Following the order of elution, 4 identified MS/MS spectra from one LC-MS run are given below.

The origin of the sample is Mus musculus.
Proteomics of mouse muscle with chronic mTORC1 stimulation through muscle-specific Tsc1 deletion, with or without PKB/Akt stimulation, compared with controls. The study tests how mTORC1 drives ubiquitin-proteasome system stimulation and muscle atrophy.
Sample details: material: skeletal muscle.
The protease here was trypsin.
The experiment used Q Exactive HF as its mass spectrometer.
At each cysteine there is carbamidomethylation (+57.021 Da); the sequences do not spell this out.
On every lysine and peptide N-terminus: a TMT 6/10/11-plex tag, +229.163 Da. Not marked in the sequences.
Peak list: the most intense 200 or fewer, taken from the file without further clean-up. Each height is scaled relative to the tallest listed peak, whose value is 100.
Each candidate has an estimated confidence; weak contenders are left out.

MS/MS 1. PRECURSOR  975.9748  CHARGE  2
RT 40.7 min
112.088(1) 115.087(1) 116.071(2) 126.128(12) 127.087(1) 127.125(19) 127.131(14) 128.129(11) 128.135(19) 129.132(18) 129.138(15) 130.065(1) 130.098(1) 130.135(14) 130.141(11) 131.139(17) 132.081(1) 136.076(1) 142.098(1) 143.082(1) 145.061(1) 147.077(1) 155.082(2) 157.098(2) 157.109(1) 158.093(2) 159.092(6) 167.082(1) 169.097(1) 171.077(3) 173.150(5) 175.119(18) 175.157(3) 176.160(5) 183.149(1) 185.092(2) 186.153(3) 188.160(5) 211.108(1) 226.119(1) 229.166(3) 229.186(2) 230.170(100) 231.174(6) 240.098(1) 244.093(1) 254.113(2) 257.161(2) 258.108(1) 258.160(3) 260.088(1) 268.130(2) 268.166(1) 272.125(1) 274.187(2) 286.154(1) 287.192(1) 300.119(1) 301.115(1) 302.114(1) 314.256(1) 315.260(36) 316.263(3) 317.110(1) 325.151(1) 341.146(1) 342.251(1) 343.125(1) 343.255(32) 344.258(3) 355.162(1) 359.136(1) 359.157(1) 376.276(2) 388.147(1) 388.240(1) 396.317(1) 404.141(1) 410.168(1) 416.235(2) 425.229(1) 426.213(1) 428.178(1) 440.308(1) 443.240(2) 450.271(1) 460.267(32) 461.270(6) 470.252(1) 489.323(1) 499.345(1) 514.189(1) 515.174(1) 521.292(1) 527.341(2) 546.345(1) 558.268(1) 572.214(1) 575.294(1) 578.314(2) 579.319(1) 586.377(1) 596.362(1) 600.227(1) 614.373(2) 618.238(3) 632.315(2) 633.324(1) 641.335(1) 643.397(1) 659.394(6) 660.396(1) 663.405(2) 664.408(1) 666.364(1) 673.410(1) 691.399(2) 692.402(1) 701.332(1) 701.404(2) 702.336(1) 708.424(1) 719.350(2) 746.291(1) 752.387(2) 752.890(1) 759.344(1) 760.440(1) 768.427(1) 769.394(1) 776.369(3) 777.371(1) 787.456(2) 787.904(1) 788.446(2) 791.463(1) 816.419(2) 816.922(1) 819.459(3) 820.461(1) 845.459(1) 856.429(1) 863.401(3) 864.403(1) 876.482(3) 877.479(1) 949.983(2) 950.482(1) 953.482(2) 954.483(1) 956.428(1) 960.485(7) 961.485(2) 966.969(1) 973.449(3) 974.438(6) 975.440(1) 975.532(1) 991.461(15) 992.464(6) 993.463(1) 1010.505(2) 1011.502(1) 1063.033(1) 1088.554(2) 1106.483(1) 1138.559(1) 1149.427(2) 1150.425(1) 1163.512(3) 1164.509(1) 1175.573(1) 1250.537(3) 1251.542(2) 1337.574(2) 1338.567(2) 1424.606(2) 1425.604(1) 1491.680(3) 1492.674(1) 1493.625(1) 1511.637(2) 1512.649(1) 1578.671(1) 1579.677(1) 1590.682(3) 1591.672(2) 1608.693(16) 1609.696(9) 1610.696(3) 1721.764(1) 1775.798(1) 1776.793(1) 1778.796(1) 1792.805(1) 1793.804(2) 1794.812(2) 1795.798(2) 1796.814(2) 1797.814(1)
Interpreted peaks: y1 175.119; y2 274.187; y3 460.267; y4 575.294; y5 632.315; y6 719.350; y7 776.369; y8 863.401; y9 991.461; y10 1106.483; y11 1163.512; y12 1250.537; y13 1337.574; y14 1424.606; y15 1511.637; y16 1608.693; b1 343.255; b2 440.308; b3 527.341; b4 614.373; b5 701.404; b7 845.459; b8 960.485; b9 1088.554; b10 1175.573; b14 1491.680; y1-H2O 157.109; y1-NH3 158.093; y2-NH3 257.161; y3-NH3 443.240; y4-NH3 558.268; y6-H2O 701.332; y7-NH3 759.344; y9-H2O 973.449; y15-H2O 1493.625; y16-H2O 1590.682; b4-H2O 596.362; a1 315.260; a3 499.345; a4 586.377; a5 673.410; prec-H2O 2+ 966.969; int SG 145.061; int PS-CO 157.098; int PS-H2O 167.082; int PS 185.092; int DQ 244.093; int PSS-H2O 254.113; int WV-CO 258.160; int SGD 260.088; int PSS 272.125; int WV 286.154; int GDQ 301.115; int DW 302.114; int GSGD 317.110; int GDW 359.136; int PSSS 359.157; int SGDQ 388.147; imm R-NH3 112.088; imm W 159.092; cleaved tag 230.170; reporter ion 126.128; reporter ion 127.125; reporter ion 127.131; reporter ion 128.129; reporter ion 128.135; reporter ion 129.132; reporter ion 129.138; reporter ion 130.135; reporter ion 130.141; reporter ion 131.139; cleaved tag 13C 231.174; a1 13C 316.263; b1 13C 344.258; y3 13C 461.270; y5 13C 633.324; y6-H2O 13C 702.336; y7 13C 777.371; y8 13C 864.403; b8 13C 961.485; y9 13C 992.464; y9 13C2 993.463; y11 13C 1164.509; y12 13C 1251.542; y13 13C 1338.567; y14 13C 1425.604; b14 13C 1492.674; y15 13C 1512.649; y16-H2O 13C 1591.672; y16 13C 1609.696; y16 13C2 1610.696
Top candidate: LPSSSSGDQSGSGDWVR
Posterior probability: 0.99
Elemental formula: C78[13C]4H128N23[15N]O31
Monoisotopic mass: 1949.9282 Da
Cleavages seen: 16 of 16

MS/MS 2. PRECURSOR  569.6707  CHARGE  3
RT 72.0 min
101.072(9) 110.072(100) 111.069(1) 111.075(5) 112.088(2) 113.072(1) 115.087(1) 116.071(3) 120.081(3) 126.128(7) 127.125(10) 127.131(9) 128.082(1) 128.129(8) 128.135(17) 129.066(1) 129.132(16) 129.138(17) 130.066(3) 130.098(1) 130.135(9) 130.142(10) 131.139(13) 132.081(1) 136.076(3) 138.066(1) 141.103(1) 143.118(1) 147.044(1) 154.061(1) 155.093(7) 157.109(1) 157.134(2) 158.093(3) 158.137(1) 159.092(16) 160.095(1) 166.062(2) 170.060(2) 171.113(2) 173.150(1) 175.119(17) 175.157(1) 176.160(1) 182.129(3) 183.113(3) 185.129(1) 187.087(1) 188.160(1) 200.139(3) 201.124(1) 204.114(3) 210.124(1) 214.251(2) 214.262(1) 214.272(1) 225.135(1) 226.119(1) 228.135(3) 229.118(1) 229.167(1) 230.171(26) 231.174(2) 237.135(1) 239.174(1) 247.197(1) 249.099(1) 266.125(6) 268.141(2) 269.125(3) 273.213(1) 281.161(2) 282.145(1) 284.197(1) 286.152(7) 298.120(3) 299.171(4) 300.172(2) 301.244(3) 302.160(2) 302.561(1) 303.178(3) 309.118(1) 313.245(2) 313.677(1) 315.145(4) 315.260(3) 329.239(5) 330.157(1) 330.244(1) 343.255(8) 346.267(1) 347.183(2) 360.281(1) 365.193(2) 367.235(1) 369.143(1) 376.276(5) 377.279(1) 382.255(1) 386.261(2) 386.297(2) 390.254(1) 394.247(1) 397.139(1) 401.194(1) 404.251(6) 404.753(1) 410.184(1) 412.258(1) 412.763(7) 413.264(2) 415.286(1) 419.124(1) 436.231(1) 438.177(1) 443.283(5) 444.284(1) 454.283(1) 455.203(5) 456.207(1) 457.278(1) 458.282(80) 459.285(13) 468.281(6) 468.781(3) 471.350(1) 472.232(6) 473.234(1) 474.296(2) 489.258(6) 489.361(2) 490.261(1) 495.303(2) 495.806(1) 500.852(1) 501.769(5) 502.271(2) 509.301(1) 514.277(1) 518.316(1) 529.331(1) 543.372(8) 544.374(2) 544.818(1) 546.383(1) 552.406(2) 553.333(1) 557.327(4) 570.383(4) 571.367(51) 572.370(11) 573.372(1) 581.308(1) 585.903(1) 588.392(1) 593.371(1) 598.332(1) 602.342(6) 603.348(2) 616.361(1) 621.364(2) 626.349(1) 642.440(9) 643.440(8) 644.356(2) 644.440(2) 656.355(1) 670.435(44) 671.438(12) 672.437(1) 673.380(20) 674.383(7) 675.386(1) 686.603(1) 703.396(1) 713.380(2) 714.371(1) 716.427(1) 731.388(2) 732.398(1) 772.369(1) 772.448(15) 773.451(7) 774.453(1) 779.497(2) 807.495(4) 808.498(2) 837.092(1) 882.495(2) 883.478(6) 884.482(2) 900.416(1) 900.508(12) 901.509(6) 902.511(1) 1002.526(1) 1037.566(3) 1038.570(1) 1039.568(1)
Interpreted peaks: y1 175.119; y2 303.178; y3 489.258; y4 602.342; y5 673.380; y6 772.448; y7 900.508; y8 1037.566; b1 343.255; b2 458.282; b3 571.367; b4 670.435; b5 807.495; b5 2+ 404.251; b6 2+ 468.281; b8 2+ 553.333; y1-H2O 157.109; y1-NH3 158.093; y2-NH3 286.152; y3-NH3 472.232; y5-NH3 656.355; y7-NH3 883.478; b7-NH3 2+ 509.301; b8-NH3 2+ 544.818; a1 315.260; a3 543.372; a4 642.440; a5 779.497; int VA-CO 143.118; int AI-CO 157.134; int VA 171.113; int AI 185.129; int QV-CO 200.139; int DI-CO 201.124; int QV 228.135; int DI 229.118; int VH 237.135; int HQ 266.125; int VAI 284.197; int QVA 299.171; int IW 300.172; int WQ 315.145; int VHQ 365.193; int QVAI 412.258; int HQVA 436.231; imm Q 101.072; imm H 110.072; imm R-NH3 112.088; imm W 159.092; cleaved tag 230.171; reporter ion 126.128; reporter ion 127.125; reporter ion 127.131; reporter ion 128.129; reporter ion 128.135; reporter ion 129.132; reporter ion 129.138; reporter ion 130.135; reporter ion 130.142; reporter ion 131.139; imm H 13C 111.075; imm W 13C 160.095; cleaved tag 13C 231.174; b5 2+ 13C 404.753; b2 13C 459.285; b6 2+ 13C 468.781; y3-NH3 13C 473.234; y3 13C 490.261; a3 13C 544.374; b3 13C 572.370; b3 13C2 573.372; y4 13C 603.348; b4 13C 671.438; b4 13C2 672.437; y5 13C 674.383; y5 13C2 675.386; y6 13C 773.451; y6 13C2 774.453; b5 13C 808.498; y7-NH3 13C 884.482; y7 13C 901.509; y7 13C2 902.511; y8 13C 1038.570; y8 13C2 1039.568
Top candidate: LDIVHQVAIWQR
Posterior probability: 0.99
Elemental formula: C76[13C]4H128N21[15N]O19
Monoisotopic mass: 1705.9831 Da
Cleavages seen: 11 of 11

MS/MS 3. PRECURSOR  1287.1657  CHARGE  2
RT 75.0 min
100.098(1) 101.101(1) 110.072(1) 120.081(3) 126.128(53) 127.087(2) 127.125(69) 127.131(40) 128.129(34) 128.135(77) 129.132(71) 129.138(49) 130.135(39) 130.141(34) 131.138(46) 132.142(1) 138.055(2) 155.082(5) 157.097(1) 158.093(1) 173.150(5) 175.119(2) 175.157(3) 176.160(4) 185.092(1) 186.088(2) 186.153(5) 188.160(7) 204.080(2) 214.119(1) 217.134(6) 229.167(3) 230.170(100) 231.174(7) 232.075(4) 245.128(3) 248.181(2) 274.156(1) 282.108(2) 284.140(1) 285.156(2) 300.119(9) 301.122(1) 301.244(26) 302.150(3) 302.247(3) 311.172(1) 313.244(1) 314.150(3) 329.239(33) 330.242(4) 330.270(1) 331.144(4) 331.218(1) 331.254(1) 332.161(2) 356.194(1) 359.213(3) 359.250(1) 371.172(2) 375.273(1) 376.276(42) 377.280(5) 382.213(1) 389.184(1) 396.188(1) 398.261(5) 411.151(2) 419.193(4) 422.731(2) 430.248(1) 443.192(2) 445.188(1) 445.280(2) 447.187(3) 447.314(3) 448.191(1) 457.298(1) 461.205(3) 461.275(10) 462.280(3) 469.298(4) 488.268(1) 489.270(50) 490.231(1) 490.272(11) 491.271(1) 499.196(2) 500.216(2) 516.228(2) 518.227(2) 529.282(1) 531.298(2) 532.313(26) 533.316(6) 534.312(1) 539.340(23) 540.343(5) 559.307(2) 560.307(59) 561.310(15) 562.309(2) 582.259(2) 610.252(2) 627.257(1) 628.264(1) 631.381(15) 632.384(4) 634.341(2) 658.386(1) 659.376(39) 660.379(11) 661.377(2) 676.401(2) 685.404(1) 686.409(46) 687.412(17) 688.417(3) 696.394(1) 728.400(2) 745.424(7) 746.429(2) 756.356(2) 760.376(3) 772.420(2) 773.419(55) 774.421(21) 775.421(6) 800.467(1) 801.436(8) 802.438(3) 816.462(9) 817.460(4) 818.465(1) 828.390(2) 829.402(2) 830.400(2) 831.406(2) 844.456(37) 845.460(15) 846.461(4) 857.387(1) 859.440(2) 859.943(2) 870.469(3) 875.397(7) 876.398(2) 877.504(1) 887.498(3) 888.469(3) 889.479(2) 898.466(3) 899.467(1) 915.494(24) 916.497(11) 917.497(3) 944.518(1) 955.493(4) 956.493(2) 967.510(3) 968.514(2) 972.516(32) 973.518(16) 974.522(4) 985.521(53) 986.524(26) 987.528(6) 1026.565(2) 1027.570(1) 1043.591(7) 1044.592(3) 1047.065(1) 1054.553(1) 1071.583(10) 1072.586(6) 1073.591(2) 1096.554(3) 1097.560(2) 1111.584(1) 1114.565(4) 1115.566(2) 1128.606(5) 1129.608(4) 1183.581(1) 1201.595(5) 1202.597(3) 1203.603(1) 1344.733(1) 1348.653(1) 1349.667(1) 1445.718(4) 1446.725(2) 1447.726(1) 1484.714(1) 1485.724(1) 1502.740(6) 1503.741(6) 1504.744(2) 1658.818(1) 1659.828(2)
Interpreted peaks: y1 376.276; y2 539.340; y3 686.409; y4 801.436; y5 888.469; y6 985.521; y7 1114.565; y8 1201.595; y9 1348.653; y10 1445.718; y11 1502.740; y13 1658.818; b1 329.239; b2 489.270; b3 560.307; b4 659.376; b5 773.419; b6 844.456; b7 915.494; b8 972.516; b9 1071.583; b10 1128.606; y1-NH3 359.250; y6-H2O 967.510; y7-H2O 1096.554; y8-H2O 1183.581; y11-NH3 1485.724; b7-NH3 898.466; b8-NH3 955.493; b9-NH3 1054.553; b10-NH3 1111.584; a1 301.244; a2 461.275; a3 532.313; a4 631.381; a5 745.424; a6 816.462; a7 887.498; a8 944.518; a9 1043.591; int GP-CO 127.087; int GP 155.082; int GV 157.097; int NA-CO 158.093; int PS 185.092; int NA 186.088; int CA-CO 204.080; int VN 214.119; int PF-CO 217.134; int CA 232.075; int PF 245.128; int PSD-H2O 282.108; int AVN 285.156; int PSD 300.119; int GPF 302.150; int GVGP 311.172; int PFS-H2O 314.150; int CAV 331.144; int PFS 332.161; int AVNA 356.194; int GPFS 389.184; int CAVN 445.188; int PSDF 447.187; int PFSE 461.205; int PSDFY 610.252; imm F 120.081; cleaved tag 230.170; reporter ion 126.128; reporter ion 127.125; reporter ion 127.131; reporter ion 128.129; reporter ion 128.135; reporter ion 129.132; reporter ion 129.138; reporter ion 130.135; reporter ion 130.141; reporter ion 131.138; reporter ion 13C 132.142; cleaved tag 13C 231.174; int PSD 13C 301.122; a1 13C 302.247; b1 13C 330.242; y1 13C 377.280; int PSDF 13C 448.191; a2 13C 462.280; b2 13C 490.272; b2 13C2 491.271; a3 13C 533.316; y2 13C 540.343; b3 13C 561.310; b3 13C2 562.309; a4 13C 632.384; b4 13C 660.379; b4 13C2 661.377; y3 13C 687.412; y3 13C2 688.417; a5 13C 746.429; b5 13C 774.421; b5 13C2 775.421; y4 13C 802.438; a6 13C 817.460; a6 13C2 818.465; b6 13C 845.460; b6 13C2 846.461; y5 13C 889.479; b7-NH3 13C 899.467; b7 13C 916.497; b7 13C2 917.497; b8-NH3 13C 956.493; y6-H2O 13C 968.514; b8 13C 973.518; b8 13C2 974.522; y6 13C 986.524; y6 13C2 987.528; a9 13C 1044.592; b9 13C 1072.586; b9 13C2 1073.591; y7-H2O 13C 1097.560; y7 13C 1115.566; b10 13C 1129.608; y8 13C 1202.597; y8 13C2 1203.603; y9 13C 1349.667; y10 13C 1446.725; y10 13C2 1447.726; y11 13C 1503.741; y11 13C2 1504.744; y13 13C 1659.828
Top candidate: VCAVNAAGVGPFSEPSDFYK
Posterior probability: 0.99
Elemental formula: C111[13C]8H179N25[15N]2O34S
Monoisotopic mass: 2572.3038 Da
Cleavages seen: 19 of 19

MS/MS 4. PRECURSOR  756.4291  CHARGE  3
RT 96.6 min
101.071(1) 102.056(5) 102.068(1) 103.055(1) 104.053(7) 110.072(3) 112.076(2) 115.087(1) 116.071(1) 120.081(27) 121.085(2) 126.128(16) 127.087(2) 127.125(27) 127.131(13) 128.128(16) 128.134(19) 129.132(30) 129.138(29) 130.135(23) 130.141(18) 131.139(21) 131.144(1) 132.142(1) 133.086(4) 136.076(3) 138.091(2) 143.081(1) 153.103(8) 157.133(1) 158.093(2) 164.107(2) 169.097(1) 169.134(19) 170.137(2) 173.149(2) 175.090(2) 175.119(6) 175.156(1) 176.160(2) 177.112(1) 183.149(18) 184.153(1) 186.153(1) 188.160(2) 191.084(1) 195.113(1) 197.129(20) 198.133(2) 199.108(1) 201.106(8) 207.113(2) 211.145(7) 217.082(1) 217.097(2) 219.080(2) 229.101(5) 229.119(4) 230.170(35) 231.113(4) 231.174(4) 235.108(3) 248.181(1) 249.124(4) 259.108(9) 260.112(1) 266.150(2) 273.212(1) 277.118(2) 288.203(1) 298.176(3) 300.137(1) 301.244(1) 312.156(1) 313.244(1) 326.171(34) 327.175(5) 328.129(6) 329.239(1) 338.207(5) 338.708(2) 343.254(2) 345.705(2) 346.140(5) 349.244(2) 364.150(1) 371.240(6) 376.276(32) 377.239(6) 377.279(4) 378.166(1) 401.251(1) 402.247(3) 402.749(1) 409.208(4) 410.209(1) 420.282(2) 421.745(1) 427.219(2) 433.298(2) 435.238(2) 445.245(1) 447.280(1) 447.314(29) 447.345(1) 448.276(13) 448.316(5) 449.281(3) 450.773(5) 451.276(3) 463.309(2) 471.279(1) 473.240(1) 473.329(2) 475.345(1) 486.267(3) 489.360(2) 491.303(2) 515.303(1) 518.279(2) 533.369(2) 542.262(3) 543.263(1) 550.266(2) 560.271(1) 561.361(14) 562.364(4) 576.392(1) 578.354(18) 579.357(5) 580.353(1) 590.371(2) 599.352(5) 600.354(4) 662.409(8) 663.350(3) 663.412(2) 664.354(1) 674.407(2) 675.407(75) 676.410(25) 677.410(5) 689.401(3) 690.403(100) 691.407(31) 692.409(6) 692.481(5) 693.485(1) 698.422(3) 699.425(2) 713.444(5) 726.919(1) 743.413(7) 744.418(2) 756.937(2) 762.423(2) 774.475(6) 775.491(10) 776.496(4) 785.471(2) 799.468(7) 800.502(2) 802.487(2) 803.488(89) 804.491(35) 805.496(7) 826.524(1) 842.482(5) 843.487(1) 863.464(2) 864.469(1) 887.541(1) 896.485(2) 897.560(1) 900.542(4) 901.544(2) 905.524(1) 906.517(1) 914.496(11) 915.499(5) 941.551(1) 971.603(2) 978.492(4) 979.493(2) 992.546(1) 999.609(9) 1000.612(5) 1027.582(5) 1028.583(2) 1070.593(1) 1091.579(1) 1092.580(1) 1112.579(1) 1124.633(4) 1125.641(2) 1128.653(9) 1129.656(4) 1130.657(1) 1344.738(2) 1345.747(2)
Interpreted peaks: y1 376.276; y2 447.314; y3 578.354; y4 675.407; y4 2+ 338.207; y5 774.475; y6 905.524; y7 992.546; b1 377.239; b2 448.276; b3 561.361; b4 690.403; b5 803.488; b6 900.542; b7 999.609; b8 1128.653; b5-H2O 785.471; b10-H2O 1344.738; a1 349.244; a2 420.282; a3 533.369; a4 662.409; a5 775.491; int PV-CO 169.134; int IP-CO 183.149; int SM-CO 191.084; int PV 197.129; int PM-CO 201.106; int FS-CO 207.113; int IP 211.145; int FS-H2O 217.097; int SM 219.080; int PM 229.101; int VE 229.119; int FS 235.108; int EF-CO 249.124; int EF-H2O 259.108; int EF 277.118; int PMA 300.137; int PVE 326.171; int EFS-H2O 346.140; int EFS 364.150; int PVEF 473.240; int PVEFS 560.271; imm E 102.056; imm M 104.053; imm F 120.081; cleaved tag 230.170; reporter ion 126.128; reporter ion 127.125; reporter ion 127.131; reporter ion 128.128; reporter ion 128.134; reporter ion 129.132; reporter ion 129.138; reporter ion 130.135; reporter ion 130.141; reporter ion 131.139; reporter ion 131.144; imm F 13C 121.085; reporter ion 13C 132.142; int PV-CO 13C 170.137; int IP-CO 13C 184.153; int PV 13C 198.133; cleaved tag 13C 231.174; int EF-H2O 13C 260.112; int PVE 13C 327.175; y4 2+ 13C 338.708; y1 13C 377.279; y2 13C 448.316; b2 13C 449.281; b3 13C 562.364; y3 13C 579.357; a4 13C 663.412; y4 13C 676.410; y4 13C2 677.410; b4 13C 691.407; b4 13C2 692.409; a5 13C 776.496; b5 13C 804.491; b5 13C2 805.496; b6 13C 901.544; b7 13C 1000.612; b8 13C 1129.656; b8 13C2 1130.657; b10-H2O 13C 1345.747
Top candidate: FALEIPVEFSMVPMAK
Posterior probability: 0.99
Elemental formula: C101[13C]8H173N19[15N]2O26S2
Monoisotopic mass: 2266.2511 Da
Cleavages seen: 15 of 15
Probably co-isolated: DGLLDVVEALQSPLVDK [z=3] - y2 491.303; b3 515.303; y3 590.371; b5 743.413; b6 842.482; y6 887.541; b7 941.551; b8 1070.593